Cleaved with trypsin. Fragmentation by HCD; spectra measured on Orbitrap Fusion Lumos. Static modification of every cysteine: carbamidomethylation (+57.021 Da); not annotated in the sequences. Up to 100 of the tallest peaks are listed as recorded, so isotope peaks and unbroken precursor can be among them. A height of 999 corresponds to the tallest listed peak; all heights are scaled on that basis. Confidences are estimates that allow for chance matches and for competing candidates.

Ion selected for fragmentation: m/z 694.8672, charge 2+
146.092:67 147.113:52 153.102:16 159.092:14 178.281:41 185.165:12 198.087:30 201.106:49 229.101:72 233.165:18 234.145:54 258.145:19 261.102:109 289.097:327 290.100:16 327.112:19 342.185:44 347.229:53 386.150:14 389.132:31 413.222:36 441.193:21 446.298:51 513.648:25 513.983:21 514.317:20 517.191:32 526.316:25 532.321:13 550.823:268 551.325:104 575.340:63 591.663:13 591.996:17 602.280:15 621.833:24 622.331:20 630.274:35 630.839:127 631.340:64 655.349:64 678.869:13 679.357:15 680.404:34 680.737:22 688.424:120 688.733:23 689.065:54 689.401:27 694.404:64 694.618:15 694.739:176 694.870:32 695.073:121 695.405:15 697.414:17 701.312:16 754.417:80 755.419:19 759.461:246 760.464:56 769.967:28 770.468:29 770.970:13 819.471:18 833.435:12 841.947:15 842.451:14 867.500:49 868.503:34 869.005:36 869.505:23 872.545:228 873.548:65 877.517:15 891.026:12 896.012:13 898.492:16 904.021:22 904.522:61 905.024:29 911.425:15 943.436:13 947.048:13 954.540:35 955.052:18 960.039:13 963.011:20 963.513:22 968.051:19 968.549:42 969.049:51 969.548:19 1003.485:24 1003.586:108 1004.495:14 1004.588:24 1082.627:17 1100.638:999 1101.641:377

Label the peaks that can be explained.
147.113 = y1 +K, 234.145 = y2 +S, 347.229 = y3 +L, 446.298 = y4 +V, 575.340 = y5 +E, 688.424 = y6 +L, 759.461 = y7 +A, 872.545 = y8 +L, 1003.586 = y9 +M, 1100.638 = y10 +P, 550.823 = y10²⁺, 630.839 = y11²⁺ +C, 289.097 = b3 +AGC, 386.150 = b4 +P, 517.191 = b5 +M, 630.274 = b6 +L, 701.312 = b7 +A, 943.436 = b9 +LE, 1082.627 = y10-H2O, 621.833 = y11-H2O²⁺, 261.102 = a3, 602.280 = a6, 694.870 = precursor²⁺, 201.106 = int. PM-CO, 229.101 = int. PM, 342.185 = int. PML, 389.132 = int. CPM, 413.222 = int. PMLA, 655.349 = int. PMLALE, 290.100 = b3 M+1, 551.325 = y10²⁺ M+1, 622.331 = y11-H2O²⁺ M+1, 631.340 = y11²⁺ M+1, 760.464 = y7 M+1, 873.548 = y8 M+1, 1004.588 = y9 M+1, 1101.641 = y10 M+1

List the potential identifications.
{"AGCPMLALEVLSK": 0.99}

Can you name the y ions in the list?
y1, y2, y3, y4, y5, y6, y7, y8, y9, y10 and y11.